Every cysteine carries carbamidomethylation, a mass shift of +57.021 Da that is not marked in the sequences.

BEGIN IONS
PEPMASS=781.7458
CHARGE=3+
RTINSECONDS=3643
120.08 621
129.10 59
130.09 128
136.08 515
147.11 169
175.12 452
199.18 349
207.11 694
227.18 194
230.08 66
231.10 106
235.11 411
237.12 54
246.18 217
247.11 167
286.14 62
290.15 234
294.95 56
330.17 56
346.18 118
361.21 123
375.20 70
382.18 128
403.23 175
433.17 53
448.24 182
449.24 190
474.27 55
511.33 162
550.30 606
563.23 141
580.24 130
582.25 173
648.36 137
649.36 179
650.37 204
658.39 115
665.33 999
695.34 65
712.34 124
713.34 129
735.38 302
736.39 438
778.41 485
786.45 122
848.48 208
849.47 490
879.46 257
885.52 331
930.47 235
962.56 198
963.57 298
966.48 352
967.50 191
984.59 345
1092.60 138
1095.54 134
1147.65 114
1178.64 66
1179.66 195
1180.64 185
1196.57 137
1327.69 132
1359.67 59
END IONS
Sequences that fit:
- LLGQVFQVVYTESTIDFLDR	0.99
Modified residues: none
Formula: C108H167N25O33
Calculated mass: 2342.2158 Da
Backbone bonds with an ion: 16 of 19
Species: Homo sapiens
Neutral mass: 2342.216 Da
Residues whose order the peaks leave open: G3-V5
Assignments: 175.12 -> y1, 290.15 -> y2, 403.23 -> y3, 550.30 -> y4, 665.33 -> y5, 778.41 -> y6, 879.46 -> y7, 966.48 -> y8, 1095.54 -> y9, 1196.57 -> y10, 227.18 -> b2, 511.33 -> b5, 658.39 -> b6, 786.45 -> b7, 885.52 -> b8, 984.59 -> b9, 1147.65 -> b10, 199.18 -> a2, 231.10 -> int. TE, 330.17 -> int. TID, 375.20 -> int. QVF, 120.08 -> Imm-F, 136.08 -> Imm-Y

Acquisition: Organism: Homo sapiens. The technique used to fragment the peptides was HCD.